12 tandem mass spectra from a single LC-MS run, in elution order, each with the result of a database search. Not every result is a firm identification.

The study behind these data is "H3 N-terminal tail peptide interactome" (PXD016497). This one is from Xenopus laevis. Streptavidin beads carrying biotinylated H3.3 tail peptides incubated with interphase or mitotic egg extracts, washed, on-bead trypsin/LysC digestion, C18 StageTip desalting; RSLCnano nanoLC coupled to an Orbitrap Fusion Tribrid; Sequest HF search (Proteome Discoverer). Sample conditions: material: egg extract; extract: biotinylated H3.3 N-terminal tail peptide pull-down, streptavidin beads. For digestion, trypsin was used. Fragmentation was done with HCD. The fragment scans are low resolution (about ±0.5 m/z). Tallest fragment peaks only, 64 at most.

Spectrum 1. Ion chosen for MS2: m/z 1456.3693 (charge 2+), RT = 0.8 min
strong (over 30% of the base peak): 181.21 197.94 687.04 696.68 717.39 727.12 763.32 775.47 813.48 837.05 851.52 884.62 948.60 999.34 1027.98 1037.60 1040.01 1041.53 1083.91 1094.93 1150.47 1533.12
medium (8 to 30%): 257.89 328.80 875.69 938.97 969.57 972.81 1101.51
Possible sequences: not identified
Measured neutral mass: 2910.724 Da

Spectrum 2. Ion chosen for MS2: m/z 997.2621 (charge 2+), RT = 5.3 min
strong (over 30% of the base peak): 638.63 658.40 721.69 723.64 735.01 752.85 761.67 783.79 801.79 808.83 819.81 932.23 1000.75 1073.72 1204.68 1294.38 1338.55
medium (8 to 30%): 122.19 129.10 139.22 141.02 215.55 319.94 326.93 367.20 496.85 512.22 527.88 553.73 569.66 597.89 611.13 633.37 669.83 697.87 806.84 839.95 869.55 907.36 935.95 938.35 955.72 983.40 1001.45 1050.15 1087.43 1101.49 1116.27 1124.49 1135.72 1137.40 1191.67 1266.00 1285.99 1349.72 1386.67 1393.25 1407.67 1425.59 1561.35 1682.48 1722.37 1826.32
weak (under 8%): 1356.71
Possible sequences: no reliable match
Measured neutral mass: 1992.510 Da

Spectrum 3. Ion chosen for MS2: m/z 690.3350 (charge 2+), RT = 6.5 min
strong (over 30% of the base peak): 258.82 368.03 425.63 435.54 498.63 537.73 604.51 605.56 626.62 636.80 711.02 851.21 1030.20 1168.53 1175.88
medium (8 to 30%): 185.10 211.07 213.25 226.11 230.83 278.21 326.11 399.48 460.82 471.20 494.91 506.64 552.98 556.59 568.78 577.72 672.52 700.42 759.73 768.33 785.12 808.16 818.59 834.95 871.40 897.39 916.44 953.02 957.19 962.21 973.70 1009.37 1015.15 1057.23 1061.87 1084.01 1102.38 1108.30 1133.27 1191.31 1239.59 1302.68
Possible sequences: no confident match
Measured neutral mass: 1378.655 Da

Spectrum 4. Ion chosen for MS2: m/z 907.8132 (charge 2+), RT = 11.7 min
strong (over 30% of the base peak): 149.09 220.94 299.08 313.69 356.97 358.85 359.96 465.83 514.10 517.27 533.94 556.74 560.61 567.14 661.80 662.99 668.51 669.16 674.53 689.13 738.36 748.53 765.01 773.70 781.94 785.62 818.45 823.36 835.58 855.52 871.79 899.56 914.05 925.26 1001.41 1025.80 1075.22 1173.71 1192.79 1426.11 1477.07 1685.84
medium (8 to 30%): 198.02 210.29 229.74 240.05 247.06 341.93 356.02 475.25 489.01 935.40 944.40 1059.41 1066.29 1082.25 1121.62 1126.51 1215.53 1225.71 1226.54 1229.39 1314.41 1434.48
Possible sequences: unidentified
Measured neutral mass: 1813.612 Da

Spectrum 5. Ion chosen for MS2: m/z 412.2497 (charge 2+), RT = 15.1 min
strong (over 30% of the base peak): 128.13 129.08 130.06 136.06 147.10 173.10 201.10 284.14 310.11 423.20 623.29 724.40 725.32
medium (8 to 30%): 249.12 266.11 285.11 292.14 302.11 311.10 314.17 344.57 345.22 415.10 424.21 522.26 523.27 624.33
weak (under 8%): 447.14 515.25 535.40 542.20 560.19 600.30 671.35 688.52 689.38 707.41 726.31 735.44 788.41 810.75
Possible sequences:
1. VTTVLYK, 98%
Elemental formula: C39H66N8O11; Explained intensity: 65%; Measured neutral mass: 822.485 Da; Residues the ladder does not order: none
Identified fragments:
a2	173.10
y2	310.11
y1-H2O	129.08
b2	201.10
y1	147.10
b3-H2O	284.14
y3	423.20
y5	623.29
immonium Y	136.06
y6	724.40
b3	302.11
y4	522.26
y2-H2O	292.14
y6-NH3	707.41

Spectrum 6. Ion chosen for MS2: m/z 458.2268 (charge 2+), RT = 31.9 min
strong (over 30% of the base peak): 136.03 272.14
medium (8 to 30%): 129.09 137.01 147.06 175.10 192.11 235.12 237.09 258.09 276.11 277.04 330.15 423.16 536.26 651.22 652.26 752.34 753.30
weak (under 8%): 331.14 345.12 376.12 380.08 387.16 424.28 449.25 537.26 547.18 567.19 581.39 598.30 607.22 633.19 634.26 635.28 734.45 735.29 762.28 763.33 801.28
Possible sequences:
1. YTDLFEK, 98%
Elemental formula: C43H62N8O14; Explained intensity: 33%; Measured neutral mass: 914.439 Da; Residues the ladder does not order: none
Identified fragments:
a2	237.09
y6	752.34
y5	651.22
y1	147.06
y3	423.16
y1-H2O	129.09
y2-H2O	258.09
y2	276.11
y4	536.26
y4 13C	537.26
y3 13C	424.28
parent-H2O++	449.25
b3	380.08

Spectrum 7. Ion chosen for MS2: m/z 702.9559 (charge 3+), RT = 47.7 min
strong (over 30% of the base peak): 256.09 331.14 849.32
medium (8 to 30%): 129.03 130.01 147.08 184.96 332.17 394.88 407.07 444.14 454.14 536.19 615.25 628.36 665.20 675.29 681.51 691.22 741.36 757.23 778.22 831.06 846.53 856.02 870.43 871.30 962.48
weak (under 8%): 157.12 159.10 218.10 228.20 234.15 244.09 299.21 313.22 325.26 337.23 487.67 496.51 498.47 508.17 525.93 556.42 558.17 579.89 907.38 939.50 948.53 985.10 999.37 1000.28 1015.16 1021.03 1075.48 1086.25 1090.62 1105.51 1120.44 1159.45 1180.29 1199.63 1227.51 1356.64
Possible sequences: no confident match
Measured neutral mass: 2105.846 Da

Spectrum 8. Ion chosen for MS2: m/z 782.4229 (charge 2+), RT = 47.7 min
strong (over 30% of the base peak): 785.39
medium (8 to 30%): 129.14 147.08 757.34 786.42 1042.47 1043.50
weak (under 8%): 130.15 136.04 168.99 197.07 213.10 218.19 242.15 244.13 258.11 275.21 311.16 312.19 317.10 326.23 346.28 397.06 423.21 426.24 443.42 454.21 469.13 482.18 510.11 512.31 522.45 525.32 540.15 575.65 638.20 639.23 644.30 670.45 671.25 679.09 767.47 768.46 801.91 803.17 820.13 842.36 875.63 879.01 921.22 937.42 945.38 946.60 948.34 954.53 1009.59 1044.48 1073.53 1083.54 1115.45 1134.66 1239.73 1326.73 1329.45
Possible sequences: unassigned
Measured neutral mass: 1562.831 Da

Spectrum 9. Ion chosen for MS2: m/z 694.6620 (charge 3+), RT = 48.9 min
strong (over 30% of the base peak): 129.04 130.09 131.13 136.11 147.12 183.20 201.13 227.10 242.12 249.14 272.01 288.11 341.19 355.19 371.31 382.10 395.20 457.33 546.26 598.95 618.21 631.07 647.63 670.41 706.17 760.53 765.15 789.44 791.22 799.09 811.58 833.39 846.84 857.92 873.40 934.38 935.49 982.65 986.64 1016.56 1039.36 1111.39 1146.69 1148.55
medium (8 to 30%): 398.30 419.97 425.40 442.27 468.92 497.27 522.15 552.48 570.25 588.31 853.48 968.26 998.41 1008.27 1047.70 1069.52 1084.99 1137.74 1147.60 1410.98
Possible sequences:
1. SLSFQEPTDAAASSADNRSK, 35%
Measured neutral mass: 2080.964 Da
Identified fragments:
y1	147.12
b3	288.11
b8-NH3	873.40
y9	935.49
y13++	647.63
b2	201.13
b7	789.44
b5-NH3	546.26
b17++	846.84
y15++	760.53
y19++	998.41
b19++	968.26
y12+++	398.30

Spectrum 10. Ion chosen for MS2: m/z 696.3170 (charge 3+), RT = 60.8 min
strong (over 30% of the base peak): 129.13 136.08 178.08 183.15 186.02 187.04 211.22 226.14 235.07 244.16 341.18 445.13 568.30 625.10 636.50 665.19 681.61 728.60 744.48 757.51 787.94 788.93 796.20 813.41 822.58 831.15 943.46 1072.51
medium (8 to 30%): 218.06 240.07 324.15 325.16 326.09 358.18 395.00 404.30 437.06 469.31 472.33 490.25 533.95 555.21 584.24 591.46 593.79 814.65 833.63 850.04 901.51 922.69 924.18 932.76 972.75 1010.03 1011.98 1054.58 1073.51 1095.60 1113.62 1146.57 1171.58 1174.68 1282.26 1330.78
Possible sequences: unidentified
Measured neutral mass: 2085.929 Da

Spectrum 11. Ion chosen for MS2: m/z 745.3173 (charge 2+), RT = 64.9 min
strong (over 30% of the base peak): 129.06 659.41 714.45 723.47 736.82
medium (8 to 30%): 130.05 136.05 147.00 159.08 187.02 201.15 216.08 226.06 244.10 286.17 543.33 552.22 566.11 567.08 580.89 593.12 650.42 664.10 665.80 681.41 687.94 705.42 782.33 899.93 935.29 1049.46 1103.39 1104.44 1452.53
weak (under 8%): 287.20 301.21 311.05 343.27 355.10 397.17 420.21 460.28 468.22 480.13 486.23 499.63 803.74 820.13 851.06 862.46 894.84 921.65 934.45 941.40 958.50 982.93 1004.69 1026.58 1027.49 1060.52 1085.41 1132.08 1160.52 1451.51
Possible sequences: unassigned
Measured neutral mass: 1488.620 Da

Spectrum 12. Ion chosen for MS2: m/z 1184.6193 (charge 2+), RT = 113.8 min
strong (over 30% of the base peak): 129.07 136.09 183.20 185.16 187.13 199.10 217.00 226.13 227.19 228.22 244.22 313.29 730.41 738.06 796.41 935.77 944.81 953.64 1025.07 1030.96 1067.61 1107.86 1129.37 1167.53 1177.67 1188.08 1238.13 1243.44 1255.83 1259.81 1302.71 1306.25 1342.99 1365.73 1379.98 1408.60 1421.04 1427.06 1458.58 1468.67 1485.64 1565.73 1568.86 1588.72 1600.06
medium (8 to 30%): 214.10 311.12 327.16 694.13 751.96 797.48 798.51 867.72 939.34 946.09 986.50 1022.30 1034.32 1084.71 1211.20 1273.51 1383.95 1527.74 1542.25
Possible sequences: none found
Measured neutral mass: 2367.224 Da